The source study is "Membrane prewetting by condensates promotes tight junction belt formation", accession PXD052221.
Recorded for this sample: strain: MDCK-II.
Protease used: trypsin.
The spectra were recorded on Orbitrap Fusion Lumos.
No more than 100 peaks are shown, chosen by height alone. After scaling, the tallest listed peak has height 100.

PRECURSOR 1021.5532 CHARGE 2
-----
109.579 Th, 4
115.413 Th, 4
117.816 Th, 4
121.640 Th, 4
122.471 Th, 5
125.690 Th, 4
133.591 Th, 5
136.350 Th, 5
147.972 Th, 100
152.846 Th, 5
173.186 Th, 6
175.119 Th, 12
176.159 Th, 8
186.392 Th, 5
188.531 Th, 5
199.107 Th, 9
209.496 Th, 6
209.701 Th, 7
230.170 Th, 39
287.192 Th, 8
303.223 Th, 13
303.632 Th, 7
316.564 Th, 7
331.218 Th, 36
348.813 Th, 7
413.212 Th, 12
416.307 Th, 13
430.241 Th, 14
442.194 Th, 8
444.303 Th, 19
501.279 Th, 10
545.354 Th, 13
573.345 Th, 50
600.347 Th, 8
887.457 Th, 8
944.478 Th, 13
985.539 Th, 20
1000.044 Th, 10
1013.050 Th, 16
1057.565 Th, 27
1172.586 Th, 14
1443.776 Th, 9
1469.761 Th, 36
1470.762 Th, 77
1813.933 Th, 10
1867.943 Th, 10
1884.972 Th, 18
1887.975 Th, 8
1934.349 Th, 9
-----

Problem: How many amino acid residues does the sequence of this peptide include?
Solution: 18 residues.

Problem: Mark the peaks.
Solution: 573.345 -> b3 | 230.170 -> tag ion | 331.218 -> b1 | 1469.761 -> y15 | 1057.565 -> y11 | 985.539 -> b7 | 444.303 -> b2 | 1172.586 -> y12 | 430.241 -> y4 | 944.478 -> y10 | 545.354 -> a3 | 416.307 -> a2 | 303.223 -> a1 | 175.119 -> y1 | 413.212 -> y4-NH3 | 501.279 -> y5 | 199.107 -> internal-PT | 600.347 -> y6 | 887.457 -> y9

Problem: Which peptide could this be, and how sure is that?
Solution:
#1 (tmt)-TLEPSLDLGSAEVAPTGR, 99%

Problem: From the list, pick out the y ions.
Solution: y1, y4, y5, y6, y9, y10, y11, y12 and y15.

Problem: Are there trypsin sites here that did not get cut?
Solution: No missed sites.

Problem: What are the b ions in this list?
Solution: b1, b2, b3 and b7.